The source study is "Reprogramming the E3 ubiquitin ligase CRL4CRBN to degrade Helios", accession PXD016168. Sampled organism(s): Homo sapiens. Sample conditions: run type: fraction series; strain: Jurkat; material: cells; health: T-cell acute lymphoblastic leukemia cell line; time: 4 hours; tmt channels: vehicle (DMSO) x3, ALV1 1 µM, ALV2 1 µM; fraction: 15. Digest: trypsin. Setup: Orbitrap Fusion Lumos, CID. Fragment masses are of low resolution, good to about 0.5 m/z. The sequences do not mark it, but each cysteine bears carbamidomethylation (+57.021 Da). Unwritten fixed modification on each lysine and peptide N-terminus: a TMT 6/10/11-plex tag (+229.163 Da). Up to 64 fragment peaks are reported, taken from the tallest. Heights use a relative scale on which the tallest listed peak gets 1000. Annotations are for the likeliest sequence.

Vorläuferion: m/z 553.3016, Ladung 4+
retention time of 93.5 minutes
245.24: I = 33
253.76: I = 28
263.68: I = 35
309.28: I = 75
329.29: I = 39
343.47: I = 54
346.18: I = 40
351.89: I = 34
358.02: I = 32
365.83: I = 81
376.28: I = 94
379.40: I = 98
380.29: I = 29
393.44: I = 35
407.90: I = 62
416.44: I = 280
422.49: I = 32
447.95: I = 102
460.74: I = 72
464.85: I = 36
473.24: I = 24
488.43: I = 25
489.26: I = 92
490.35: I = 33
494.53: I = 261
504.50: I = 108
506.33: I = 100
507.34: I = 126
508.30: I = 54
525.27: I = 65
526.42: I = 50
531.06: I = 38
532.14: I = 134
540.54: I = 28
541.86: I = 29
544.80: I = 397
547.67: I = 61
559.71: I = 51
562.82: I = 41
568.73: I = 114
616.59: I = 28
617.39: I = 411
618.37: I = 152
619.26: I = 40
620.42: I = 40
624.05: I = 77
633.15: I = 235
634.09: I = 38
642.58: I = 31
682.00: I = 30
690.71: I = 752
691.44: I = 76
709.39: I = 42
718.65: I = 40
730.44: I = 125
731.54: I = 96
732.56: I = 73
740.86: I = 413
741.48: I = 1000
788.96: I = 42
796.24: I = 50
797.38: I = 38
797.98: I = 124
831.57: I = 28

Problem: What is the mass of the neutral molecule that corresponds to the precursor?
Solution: 2209.177 Da, where the mass equals 4 times (m/z − 1.00728).

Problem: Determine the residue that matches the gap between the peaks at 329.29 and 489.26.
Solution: Delta = 159.97; match: cysteine (C) with carbamidomethylation (residue mass 160.03).

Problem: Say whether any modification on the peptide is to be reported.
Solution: Negative.

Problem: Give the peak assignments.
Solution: 329.29 [b1], 365.83 [b4^2], 376.28 [y1], 379.40 [y4^2 or y7^3], 416.44 [b5^2 or y8-H2O^3], 447.95 [y5^2], 489.26 [b2], 494.53 [y10^3], 504.50 [y6^2], 507.34 [y2], 508.30 [y2 iso1], 532.14 [y11^3], 617.39 [b3], 618.37 [b3 iso1], 633.15 [y8^2], 690.71 [y9^2], 730.44 [b4], 740.86 [y10^2], 831.57 [b5]

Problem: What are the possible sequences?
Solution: VCQLTDEQIHHLMK
ID confidence: secure, 99%
Could also be: -

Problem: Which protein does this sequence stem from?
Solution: Endonuclease 8-like 3 (NEIL3, Q8TAT5), residues 210 to 223.

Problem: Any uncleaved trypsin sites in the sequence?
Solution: The peptide contains none.

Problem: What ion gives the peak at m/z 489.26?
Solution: m/z 489.26 = b2; the first 2 residues (VC), charge 1+.

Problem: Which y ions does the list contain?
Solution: y1, y2, y5, y6, y8, y9, y10 and y11.